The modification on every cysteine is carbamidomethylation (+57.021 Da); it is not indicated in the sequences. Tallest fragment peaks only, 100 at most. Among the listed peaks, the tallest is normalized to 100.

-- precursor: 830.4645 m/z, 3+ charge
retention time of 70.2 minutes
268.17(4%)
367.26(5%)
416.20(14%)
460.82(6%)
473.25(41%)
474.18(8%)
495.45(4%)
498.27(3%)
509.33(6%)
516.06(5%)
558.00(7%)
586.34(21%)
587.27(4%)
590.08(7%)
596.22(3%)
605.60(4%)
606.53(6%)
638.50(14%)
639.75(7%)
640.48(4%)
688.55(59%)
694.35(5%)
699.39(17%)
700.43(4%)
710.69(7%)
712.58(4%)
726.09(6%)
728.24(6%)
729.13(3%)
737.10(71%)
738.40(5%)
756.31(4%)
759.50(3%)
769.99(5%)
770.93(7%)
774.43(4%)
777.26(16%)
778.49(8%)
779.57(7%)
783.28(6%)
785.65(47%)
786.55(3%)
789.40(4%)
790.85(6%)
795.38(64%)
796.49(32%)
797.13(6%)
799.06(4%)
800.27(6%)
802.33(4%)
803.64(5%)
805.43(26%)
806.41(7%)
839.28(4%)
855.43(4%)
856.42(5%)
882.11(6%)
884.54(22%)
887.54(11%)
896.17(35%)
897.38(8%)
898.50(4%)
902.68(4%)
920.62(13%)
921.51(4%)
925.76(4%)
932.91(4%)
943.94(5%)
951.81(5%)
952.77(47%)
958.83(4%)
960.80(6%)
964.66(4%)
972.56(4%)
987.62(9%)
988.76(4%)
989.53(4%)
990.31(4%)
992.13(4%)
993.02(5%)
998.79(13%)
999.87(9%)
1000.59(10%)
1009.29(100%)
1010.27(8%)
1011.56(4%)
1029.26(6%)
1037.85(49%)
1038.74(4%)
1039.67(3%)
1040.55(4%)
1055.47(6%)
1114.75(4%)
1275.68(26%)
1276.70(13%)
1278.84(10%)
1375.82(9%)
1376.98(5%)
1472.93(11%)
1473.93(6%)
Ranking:
- ERETPPLPPPPPAANLLLLGPSGR, probability 0.99
Modified residues: none; Chemical formula: C113H185N31O32; Error: -3.4 ppm; Intensity explained: 54%; Bond coverage: 10 of 23; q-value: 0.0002; Precursor neutral mass: 2488.372 Da
Identified fragments:
416.20,y4
473.25,y5
586.34,y6
699.39,y7
1278.84,y13
1375.82,y14
688.55,y14^2
1472.93,y15
737.10,y15^2
785.65,y16^2
987.62,y20^2
920.62,b8
509.33,b9^2
1114.75,b10
726.09,b14^2
896.17,b17^2
952.77,b18^2
1009.29,b19^2
1037.85,b20^2
268.17,b2-H2O
498.27,b4-H2O
805.43,b7-H2O
474.18,y5 isotope
587.27,y6 isotope
700.43,y7 isotope
921.51,b8 isotope
1376.98,y14 isotope
1473.93,y15 isotope

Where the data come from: Species in the dataset: Mus musculus and Rattus norvegicus. Conditions of this sample: material: brain membrane fraction; treatment: affinity purification with anti-NRX1A; method: Orbitrap Elite, CID top10. Protein cleavage by trypsin. Ion dissociation was performed by CID. Fragment tolerance: 0.5 m/z.